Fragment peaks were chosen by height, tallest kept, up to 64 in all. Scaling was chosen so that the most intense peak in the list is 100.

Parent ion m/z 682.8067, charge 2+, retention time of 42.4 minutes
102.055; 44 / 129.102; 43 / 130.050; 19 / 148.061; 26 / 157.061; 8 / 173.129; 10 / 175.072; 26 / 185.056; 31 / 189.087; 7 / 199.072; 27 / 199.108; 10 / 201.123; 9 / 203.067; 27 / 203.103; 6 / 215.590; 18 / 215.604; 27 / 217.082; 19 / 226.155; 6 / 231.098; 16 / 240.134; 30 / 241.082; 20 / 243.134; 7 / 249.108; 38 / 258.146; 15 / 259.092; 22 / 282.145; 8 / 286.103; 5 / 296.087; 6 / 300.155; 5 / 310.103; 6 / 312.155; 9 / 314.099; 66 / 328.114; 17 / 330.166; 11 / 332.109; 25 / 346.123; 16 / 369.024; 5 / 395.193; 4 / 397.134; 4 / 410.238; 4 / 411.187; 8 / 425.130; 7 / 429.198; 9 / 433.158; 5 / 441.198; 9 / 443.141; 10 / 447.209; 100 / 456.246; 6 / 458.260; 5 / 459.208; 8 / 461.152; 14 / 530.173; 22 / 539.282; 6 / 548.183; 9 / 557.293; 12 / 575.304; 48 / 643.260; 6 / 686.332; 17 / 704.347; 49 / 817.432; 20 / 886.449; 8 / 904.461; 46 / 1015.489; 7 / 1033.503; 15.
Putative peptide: DSEESIEKPTTE
Confidence: 0.99
Other contenders: none found
Modified residues: none; Formula: C55H89N13O27; Error: -0.2 ppm; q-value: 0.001; Precursor neutral mass: 1363.599 Da; Cleavage: one end was not made by the enzyme; Order not fixed by the main ion series: D1-S2, P9-T10
Ion assignments: 102.055 [immonium E], 130.050 [y1-H2O], 148.061 [y1], 173.129 [internal SI-CO], 175.072 [a2], 185.056 [b2-H2O], 189.087 [internal SE-CO], 199.072 [internal SE-H2O], 199.108 [internal PT], 201.123 [internal SI], 203.067 [b2], 203.103 [internal TT], 217.082 [internal SE], 226.155 [internal KP], 231.098 [y2-H2O], 240.134 [internal EK-H2O], 241.082 [internal EE-H2O], 243.134 [internal IE], 249.108 [y2], 258.146 [internal EK], 259.092 [internal EE], 282.145 [internal PTT-H2O], 300.155 [internal PTT], 312.155 [internal ESI-H2O], 314.099 [b3-H2O], 328.114 [internal SEE-H2O], 330.166 [internal ESI], 332.109 [b3], 346.123 [internal SEE], 429.198 [y4-H2O], 433.158 [a4], 443.141 [b4-H2O], 447.209 [y4], 456.246 [internal EKPT], 458.260 [internal SIEK], 459.208 [internal EESI], 461.152 [b4], 530.173 [b5-H2O], 548.183 [b5], 557.293 [y5-H2O], 575.304 [y5], 643.260 [b6-H2O], 686.332 [y6-H2O], 704.347 [y6], 817.432 [y7], 886.449 [y8-H2O], 904.461 [y8], 1015.489 [y9-H2O], 1033.503 [y9]

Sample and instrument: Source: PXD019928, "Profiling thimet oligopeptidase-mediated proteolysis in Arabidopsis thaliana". The analysed material came from Arabidopsis thaliana. Experimental condition: strain: Col-0; material: leaf (rosette); genotype: wild type; time: 6 weeks; extract: TCA/acetone extract, SCX peptide enrichment. Digested with trypsin. Tandem mass spectra were obtained on Q Exactive HF-X.